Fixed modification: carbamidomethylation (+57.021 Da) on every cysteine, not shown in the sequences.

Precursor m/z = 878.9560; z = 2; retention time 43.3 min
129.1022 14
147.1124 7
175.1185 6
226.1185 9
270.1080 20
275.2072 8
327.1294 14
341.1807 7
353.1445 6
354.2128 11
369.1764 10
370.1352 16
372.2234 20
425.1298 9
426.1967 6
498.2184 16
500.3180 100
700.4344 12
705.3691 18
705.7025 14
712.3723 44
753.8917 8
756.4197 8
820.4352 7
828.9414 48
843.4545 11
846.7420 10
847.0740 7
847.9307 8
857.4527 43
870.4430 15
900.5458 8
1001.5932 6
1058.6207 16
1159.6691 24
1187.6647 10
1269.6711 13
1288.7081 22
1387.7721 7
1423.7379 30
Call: (carb)-GPGDVETGTSITVPQKK (prob. 0.99)
Elemental formula: C74H125N21O28
Bond coverage: 11 of 16
From protein: Putative divalent cation/proton antiporter TMEM165 (TMEM165, Q9HC07)
Location: 212-228
Organism: Homo sapiens
Assigned peaks: {"y1-H2O": 129.1022, "y1": 147.1124, "internal-PQ": 226.1185, "internal-PGD": 270.1080, "y2": 275.2072, "internal-PQK": 354.2128, "internal-PGDV": 369.1764, "b4": 370.1352, "internal-PGDVE": 498.2184, "y4": 500.3180, "y6": 700.4344, "y16-NH3^2+": 820.4352, "y16^2+": 828.9414, "prec-NH3^2+": 870.4430, "y8": 900.5458, "y9": 1001.5932, "y10": 1058.6207, "y11": 1159.6691, "y12": 1288.7081, "y13": 1387.7721}
Likely also present: STM(ox)PGPSLESPVSTPAGK/2 at m/z 879.93, with y4 372.2234, y8 756.4197, y9 843.4545, y13 1269.6711, y15 1423.7379

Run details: Sample: Homo sapiens. Sample details: material: bladder tissue; method: LC-MS/MS, Q Exactive HF. Fragment ions were generated by HCD.